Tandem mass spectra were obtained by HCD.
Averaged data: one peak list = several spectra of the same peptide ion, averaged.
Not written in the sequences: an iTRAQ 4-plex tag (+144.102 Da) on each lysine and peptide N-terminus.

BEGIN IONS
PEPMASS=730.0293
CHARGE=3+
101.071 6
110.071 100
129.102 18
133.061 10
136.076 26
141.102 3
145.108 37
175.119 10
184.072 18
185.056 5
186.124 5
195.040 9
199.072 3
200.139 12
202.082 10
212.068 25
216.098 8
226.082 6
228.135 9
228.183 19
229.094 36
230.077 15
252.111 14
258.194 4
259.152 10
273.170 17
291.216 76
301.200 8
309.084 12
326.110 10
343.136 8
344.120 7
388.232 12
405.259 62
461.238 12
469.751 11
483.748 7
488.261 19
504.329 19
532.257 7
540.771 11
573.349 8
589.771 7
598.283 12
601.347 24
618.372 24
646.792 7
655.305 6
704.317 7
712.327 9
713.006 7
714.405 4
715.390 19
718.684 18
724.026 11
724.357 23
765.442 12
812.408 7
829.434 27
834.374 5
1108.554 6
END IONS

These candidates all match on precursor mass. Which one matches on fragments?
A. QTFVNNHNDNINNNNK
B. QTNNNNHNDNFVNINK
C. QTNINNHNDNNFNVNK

QTNINNHNDNNFNVNK, choice C.

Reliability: confident
Peak assignments: imm Q at 101.071 | imm H at 110.071 | tag ion at 145.108 | internal-NI-CO at 200.139 | internal-ND-CO at 202.082 | internal-TN at 216.098 | internal-NI at 228.135 | internal-NN at 229.094 | internal-ND at 230.077 | internal-NH at 252.111 | b1 at 273.170 | y1 at 291.216 | internal-NDN at 344.120 | y2-NH3 at 388.232 | y2 at 405.259 | b7²⁺ at 483.748 | b3 at 488.261 | y3 at 504.329 | b8-NH3²⁺ at 532.257 | b8²⁺ at 540.771 | a4 at 573.349 | b9-NH3²⁺ at 589.771 | b9²⁺ at 598.283 | b4 at 601.347 | y4 at 618.372 | b10-NH3²⁺ at 646.792 | b10²⁺ at 655.305 | b11²⁺ at 712.327 | b5 at 715.390 | precursor-H2O³⁺ at 724.026 | precursor-NH3³⁺ at 724.357 | y5 at 765.442 | b6-NH3 at 812.408 | b6 at 829.434 | b13-NH3²⁺ at 834.374 | y8 at 1108.554